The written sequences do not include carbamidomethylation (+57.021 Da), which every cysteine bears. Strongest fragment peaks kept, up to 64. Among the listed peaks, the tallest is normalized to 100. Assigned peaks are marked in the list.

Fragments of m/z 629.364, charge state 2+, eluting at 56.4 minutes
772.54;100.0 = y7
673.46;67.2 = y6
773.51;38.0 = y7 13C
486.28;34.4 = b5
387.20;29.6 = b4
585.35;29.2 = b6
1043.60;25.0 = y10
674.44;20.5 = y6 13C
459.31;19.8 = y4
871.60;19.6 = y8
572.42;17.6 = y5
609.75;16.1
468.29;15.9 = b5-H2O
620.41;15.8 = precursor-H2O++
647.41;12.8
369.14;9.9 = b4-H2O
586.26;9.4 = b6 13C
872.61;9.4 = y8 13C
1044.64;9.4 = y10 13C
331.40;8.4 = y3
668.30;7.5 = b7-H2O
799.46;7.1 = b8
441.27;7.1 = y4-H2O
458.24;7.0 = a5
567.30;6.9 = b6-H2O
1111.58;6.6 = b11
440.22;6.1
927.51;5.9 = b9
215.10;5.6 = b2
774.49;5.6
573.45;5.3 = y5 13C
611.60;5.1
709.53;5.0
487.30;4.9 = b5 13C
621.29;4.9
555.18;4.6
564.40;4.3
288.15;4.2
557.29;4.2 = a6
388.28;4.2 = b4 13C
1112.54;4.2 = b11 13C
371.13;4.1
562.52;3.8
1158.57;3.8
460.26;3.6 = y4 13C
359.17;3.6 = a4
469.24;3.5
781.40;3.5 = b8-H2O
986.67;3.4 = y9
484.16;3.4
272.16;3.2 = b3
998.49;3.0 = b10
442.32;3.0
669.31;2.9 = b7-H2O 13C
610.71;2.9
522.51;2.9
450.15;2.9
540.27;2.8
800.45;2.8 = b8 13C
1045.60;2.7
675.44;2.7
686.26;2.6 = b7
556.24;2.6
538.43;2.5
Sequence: VDGDVVTLQALK
Confidence: 99%
PTMs: none
Share of listed intensity explained: 84%
Precursor neutral mass: 1256.713 Da
Order not fixed by the main ion series: V1-D2

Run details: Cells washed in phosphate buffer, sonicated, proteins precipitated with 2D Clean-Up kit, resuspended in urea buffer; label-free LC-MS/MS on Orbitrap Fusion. Experimental condition: organism: Azotobacter chroococcum; strain: NCIMB 8003; material: cells. Digestion was done with trypsin. Instrument: Orbitrap Fusion (fragmentation by CID). Fragments were measured at unit resolution, so match them within 0.5 m/z.